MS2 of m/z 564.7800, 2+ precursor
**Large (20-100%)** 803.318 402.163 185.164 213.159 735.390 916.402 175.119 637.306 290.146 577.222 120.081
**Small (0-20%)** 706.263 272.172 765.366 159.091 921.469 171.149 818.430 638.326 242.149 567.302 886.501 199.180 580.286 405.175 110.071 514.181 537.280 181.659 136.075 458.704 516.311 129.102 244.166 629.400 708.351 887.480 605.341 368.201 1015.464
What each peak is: 803.32 [y7] | 402.16 [y7++] | 185.16 [a2] | 213.16 [b2] | 916.40 [y8] | 175.12 [y1] | 290.15 [y2] | 577.22 [y5] | 706.26 [y6] | 405.18 [y3] | 514.18 [PEGDD internal] | 458.70 [y8++] | 1015.46 [y9]
Rank 1: IVLPEGDDDR (0.99)
Modifications: none
Elemental formula: C47H77N13O19
Calculated monoisotopic mass: 1127.5459 Da
Precursor error: -0.4 ppm
Matched intensity: 57%
Cleavages seen: 8 of 9
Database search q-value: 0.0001
Organism: Mycobacterium tuberculosis
Neutral mass: 1127.545 Da

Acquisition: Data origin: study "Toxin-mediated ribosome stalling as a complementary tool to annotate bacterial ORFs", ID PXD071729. Species sampled: Mycobacterium tuberculosis H37Rv. The peptides result from digestion with trypsin. Instrument = Orbitrap Eclipse.